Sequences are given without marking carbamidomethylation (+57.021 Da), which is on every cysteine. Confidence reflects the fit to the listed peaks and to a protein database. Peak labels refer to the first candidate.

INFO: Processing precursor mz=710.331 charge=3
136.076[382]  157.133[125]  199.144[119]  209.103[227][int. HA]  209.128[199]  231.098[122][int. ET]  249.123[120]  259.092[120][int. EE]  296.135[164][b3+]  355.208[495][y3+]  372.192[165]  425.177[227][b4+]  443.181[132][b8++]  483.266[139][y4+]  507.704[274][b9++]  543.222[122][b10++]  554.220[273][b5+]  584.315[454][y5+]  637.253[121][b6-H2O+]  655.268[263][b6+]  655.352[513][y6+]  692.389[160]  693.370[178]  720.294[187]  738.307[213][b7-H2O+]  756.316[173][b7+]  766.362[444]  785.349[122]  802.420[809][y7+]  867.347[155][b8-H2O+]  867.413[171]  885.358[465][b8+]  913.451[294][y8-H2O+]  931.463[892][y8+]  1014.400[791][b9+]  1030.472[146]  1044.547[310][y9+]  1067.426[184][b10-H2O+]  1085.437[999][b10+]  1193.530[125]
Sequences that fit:
1) ASHEETTEEAIEFATQHAK | secure, 99%
Chemical formula: C90H137N25O35
Monoisotopic mass: 2127.9709 Da
Explained intensity: 77%
Bonds covered: 14 of 18
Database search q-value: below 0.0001
From protein: Pyruvate kinase (KK1_020749, A0A151UB50)
Order not shown by the fragments: A1-H3, H17-K19

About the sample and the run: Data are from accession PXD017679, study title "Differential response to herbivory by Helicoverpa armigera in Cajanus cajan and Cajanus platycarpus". Biological source: Cajanus cajan. The sample: material: leaf. enzyme=trypsin. Analysis was carried out on Q Exactive HF.